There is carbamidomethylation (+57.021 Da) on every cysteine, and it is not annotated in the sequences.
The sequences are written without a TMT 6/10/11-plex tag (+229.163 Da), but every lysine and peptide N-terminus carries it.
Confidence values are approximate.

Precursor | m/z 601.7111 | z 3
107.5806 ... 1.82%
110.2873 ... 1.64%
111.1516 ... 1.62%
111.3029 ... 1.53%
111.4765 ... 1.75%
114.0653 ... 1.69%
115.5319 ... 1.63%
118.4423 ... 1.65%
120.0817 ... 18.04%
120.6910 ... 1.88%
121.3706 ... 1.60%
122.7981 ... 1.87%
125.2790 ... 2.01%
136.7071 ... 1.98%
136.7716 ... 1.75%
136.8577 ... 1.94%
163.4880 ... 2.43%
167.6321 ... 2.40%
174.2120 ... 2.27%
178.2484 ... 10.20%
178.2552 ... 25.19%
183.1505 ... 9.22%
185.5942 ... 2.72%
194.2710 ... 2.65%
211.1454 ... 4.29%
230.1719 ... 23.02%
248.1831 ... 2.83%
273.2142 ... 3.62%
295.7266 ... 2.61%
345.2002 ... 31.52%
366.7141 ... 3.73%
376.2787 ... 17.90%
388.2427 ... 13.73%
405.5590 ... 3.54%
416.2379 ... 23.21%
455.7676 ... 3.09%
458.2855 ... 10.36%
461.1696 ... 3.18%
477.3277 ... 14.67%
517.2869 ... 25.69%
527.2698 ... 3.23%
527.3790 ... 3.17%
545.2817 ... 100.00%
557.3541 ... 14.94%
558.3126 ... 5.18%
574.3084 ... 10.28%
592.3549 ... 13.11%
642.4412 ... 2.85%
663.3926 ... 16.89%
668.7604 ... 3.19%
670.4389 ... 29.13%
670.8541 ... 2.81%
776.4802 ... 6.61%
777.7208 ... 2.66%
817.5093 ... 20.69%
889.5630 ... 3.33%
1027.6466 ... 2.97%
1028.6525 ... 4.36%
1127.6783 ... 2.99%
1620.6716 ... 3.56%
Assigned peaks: y1 +K = 376.28; y2 +T = 477.33; y3 +D = 592.35; y4 +A = 663.39; y5 +I = 776.48; y6 +L = 889.56; b2 +ID = 458.29; b3 +V = 557.35; b4 +I = 670.44; b5 +F = 817.51; b7 +PL = 1027.65; a4 = 642.44; immonium F = 120.08; intact tag = 230.17
Best match: IDVIFPLIADTK (confidence 0.70); alternatively VEVIFPIIADTK (confidence 0.15)
Different peptides fit this precursor.
Observed mass: 1802.111 Da

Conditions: Biological source: Desulfitobacterium hafniense DCB-2. Conditions of this sample: strain: DCB-2; material: cells; extract: OFF-Gel peptide fraction; fraction: 01. Peptides were generated by digestion with trypsin. For these measurements the instrument was Orbitrap Fusion Lumos and fragmentation was done by HCD.